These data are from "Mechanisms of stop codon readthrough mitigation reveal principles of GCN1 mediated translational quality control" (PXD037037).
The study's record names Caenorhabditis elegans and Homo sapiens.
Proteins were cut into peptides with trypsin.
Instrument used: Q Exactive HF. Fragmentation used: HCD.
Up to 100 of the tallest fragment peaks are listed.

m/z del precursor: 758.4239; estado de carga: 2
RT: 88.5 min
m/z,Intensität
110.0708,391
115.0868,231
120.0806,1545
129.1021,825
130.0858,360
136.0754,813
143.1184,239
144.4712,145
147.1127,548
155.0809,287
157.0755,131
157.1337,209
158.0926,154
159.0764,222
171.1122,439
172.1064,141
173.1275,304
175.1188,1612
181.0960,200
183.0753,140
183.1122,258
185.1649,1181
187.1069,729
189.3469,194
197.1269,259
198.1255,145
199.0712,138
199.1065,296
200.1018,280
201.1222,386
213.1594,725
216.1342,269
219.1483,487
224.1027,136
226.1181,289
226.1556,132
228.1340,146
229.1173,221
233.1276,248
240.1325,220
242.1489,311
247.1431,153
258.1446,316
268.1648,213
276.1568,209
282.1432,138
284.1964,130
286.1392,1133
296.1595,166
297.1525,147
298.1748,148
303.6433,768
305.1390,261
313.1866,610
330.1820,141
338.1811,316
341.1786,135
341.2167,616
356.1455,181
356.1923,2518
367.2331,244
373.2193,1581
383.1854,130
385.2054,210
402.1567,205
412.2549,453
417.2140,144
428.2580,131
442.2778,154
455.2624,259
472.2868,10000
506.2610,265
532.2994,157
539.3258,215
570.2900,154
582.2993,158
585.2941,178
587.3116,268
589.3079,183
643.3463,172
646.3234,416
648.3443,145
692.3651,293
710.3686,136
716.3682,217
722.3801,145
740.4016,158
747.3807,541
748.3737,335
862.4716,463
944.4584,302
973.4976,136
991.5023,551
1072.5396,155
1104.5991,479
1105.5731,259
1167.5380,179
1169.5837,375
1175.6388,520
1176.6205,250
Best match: VLQALEGLK[+58.0055]MVEK
ID confidence: 75%
Competing matches: none of these - 25%
Observed mass: 1514.833 Da
Matched peaks: 185.1649 a2 | 129.1021 y1-H2O | 213.1594 b2 | 341.2167 b3 | 991.5023 y8 | 147.1127 y1 | 1175.6388 y10 | 1104.5991 y9 | 862.4716 y7 | 412.2549 b4 | 130.0858 y1-NH3 | 258.1446 y2-H2O | 692.3651 y5 | 506.2610 y4 | 276.1568 y2 | 643.3463 y11-H2O++ | 973.4976 y8-H2O